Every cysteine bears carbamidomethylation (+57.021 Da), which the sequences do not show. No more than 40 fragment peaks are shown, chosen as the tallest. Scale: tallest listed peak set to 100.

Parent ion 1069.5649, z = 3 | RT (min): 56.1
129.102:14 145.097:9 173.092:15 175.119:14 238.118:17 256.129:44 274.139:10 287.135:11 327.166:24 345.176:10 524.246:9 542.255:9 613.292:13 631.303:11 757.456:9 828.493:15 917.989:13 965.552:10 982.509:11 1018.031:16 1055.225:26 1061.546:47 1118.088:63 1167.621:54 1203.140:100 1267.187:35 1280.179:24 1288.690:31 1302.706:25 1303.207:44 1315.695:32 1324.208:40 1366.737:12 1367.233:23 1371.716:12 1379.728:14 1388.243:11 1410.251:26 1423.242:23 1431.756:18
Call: ATTASQAK[Carbamyl]AVLSAEQLRDEEVHAGLGELLR (prob. 99%)
Modifications: carbamylation on K8
Molecular formula: C135H228N42O48
Calculated monoisotopic mass: 3205.6691 Da
Error: +1.2 ppm
Cleavages seen: 17 of 29
Species: Homo sapiens
Neutral mass: 3205.673 Da
Order not shown by the fragments: A1-T2, Q15-V21, G24-L29
Marked peaks:
| m/z | ion |
|---|---|
| 175.119 | y1 |
| 757.456 | y7 |
| 828.493 | y8 |
| 965.552 | y9 |
| 917.989 | y16^2 |
| 982.509 | y17^2 |
| 1018.031 | y18^2 |
| 1061.546 | y19^2 |
| 1118.088 | y20^2 |
| 1167.621 | y21^2 |
| 1203.140 | y22^2 |
| 1288.690 | y23^2 |
| 1324.208 | y24^2 |
| 1388.243 | y25^2 |
| 1431.756 | y26^2 |
| 173.092 | b2 |
| 274.139 | b3 |
| 345.176 | b4 |
| 631.303 | b7 |
| 1280.179 | y23-NH3^2 |
| 1315.695 | y24-NH3^2 |
| 1379.728 | y25-NH3^2 |
| 1423.242 | y26-NH3^2 |
| 256.129 | b3-H2O |
| 327.166 | b4-H2O |
| 542.255 | b6-H2O |
| 613.292 | b7-H2O |
| 145.097 | a2 |
| 287.135 | internal-ASQ |

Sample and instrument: The material is from Homo sapiens. Sample conditions: clinical group: histologically normal; time: fetal; material: testis; extract: basic reversed-phase peptide fractionation; method: basic reversed-phase fractionation, LTQ Orbitrap Elite; fraction: 08. Protein digestion was performed with trypsin. Fragmented by HCD.